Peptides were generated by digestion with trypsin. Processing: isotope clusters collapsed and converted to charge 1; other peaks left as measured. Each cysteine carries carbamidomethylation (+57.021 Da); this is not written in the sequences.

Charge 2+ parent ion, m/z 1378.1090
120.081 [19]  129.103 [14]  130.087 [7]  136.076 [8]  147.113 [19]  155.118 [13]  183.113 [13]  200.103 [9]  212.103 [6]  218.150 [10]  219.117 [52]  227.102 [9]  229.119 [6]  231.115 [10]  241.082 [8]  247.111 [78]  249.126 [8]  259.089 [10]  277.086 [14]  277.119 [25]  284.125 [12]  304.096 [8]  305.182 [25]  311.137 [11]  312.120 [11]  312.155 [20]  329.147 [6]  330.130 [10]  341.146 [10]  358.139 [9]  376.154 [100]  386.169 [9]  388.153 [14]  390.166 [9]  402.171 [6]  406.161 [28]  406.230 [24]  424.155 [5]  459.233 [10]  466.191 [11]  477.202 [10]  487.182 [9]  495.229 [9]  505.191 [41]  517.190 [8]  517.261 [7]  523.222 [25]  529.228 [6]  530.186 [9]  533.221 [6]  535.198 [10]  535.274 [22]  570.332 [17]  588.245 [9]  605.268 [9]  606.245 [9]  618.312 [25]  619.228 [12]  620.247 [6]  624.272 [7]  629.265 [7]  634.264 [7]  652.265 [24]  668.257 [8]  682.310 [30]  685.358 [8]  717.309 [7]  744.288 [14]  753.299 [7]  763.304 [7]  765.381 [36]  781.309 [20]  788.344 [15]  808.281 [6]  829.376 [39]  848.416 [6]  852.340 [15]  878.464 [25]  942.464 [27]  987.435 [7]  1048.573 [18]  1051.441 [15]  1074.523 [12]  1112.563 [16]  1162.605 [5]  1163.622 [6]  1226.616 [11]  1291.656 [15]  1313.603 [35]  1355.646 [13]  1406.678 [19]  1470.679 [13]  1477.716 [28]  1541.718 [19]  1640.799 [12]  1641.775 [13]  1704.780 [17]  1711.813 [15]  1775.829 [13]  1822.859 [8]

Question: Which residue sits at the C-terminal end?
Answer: Lysine [K].

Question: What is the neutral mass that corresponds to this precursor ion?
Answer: 2754.203 Da, calculated as (m/z − 1.00728) × 2.

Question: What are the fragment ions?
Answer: 147.113 y1 +K | 218.150 y2 +A | 305.182 y3 +S | 406.230 y4 +T | 535.274 y5 +E | 682.310 y6 +M[+15.9949] | 829.376 y7 +F | 942.464 y8 +L | 1112.563 y10 +GL | 1226.616 y11 +N | 1355.646 y12 +E | 1470.679 y13 +D | 1541.718 y14 +A | 1704.780 y15 +Y | 1775.829 y16 +A | 247.111 b2 +M[+15.9949]V | 376.154 b3 +E | 523.222 b4 +F | 652.265 b5 +E | 781.309 b6 +E | 852.340 b7 +A | 1051.441 b9 +QA | 129.103 y1-H2O | 130.087 y1-NH3 | 517.261 y5-H2O | 618.312 y6-CH4SO | 765.381 y7-CH4SO | 878.464 y8-CH4SO | 1048.573 y10-CH4SO | 1162.605 y11-CH4SO | 1291.656 y12-CH4SO | 1406.678 y13-CH4SO | 1477.716 y14-CH4SO | 1711.813 y16-CH4SO | 183.113 b2-CH4SO | 312.155 b3-CH4SO | 717.309 b6-CH4SO | 763.304 b6-H2O | 788.344 b7-CH4SO | 219.117 a2 | 495.229 a4 | 624.272 a5 | 200.103 int(AQ) | 229.119 int(VE) | 249.126 int(EF-CO) | 277.086 int(M[+15.9949]E) | 277.119 int(EF) | 311.137 int(EAQ-H2O) | 312.120 int(EEA-H2O) | 329.147 int(EAQ) | 330.130 int(EEA) | 388.153 int(EFE-H2O) | 406.161 int(EFE) | 424.155 int(FM[+15.9949]E) | 477.202 int(FEEA) | 120.081 imm. F | 136.076 imm. Y

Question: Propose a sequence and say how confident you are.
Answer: M[+15.9949]VEFEEAQAYADENGLLFM[+15.9949]ETSAK (prob. 0.99)